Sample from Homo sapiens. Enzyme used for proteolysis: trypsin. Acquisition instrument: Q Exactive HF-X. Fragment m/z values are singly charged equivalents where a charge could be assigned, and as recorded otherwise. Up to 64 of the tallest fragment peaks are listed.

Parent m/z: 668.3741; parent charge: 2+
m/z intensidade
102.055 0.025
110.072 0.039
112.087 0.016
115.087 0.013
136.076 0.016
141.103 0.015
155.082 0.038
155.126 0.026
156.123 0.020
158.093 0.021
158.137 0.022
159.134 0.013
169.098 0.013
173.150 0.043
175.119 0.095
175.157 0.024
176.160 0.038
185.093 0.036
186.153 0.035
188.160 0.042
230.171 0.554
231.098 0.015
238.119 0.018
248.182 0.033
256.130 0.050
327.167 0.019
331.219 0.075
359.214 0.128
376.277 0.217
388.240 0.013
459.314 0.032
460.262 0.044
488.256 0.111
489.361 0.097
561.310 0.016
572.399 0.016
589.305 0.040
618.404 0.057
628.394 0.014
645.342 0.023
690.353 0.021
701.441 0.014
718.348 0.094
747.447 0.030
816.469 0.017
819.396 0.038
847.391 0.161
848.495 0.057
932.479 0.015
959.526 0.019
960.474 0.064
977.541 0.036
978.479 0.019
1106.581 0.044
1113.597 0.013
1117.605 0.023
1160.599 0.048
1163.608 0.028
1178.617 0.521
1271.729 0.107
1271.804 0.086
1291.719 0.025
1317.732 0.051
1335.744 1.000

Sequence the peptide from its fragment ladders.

A precursor at m/z 668.3741 with charge 2+ means a neutral mass of 1334.734 Da.

Beginning at water plus a proton (19.018), read the y ions from the C-terminus:
y1 376.277: +357.259 = K(+229.16)
y2 489.361: +113.084 = L/I
y3 618.404: +129.043 = E
y4 747.447: +129.043 = E
y5 848.495: +101.048 = T
y6 977.541: +129.046 = E
Last y -> MH+ (whole peptide): 358.20 = E with the terminal +229.16

b-ion ladder, read starting at the N-terminus, from a single proton (1.007):
b1 359.214: +358.207 = E with the terminal +229.16
b2 488.256: +129.042 = E
b3 589.305: +101.049 = T
b4 718.348: +129.043 = E
b5 847.391: +129.043 = E
b6 960.474: +113.083 = L/I
What is left from the last b ion to MH+ less water: 357.26 = K(+229.16)

It matches [+229.1629]-EETEELK[+229.1629], which is 1334.734 Da by calculation. Caveat: nothing in these steps tells L from I.

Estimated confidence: firm, 99%
Peak annotations: y1 376.277, y2 489.361, y3 618.404, y4 747.447, y5 848.495, y6 977.541, b1 359.214, b2 488.256, b3 589.305, b4 718.348, b5 847.391, b6 960.474, y6-H2O 959.526, a1 331.219, a2 460.262, a3 561.310, a4 690.353, a5 819.396, a6 932.479, p 1335.744, E immonium 102.055, cleaved tag 230.171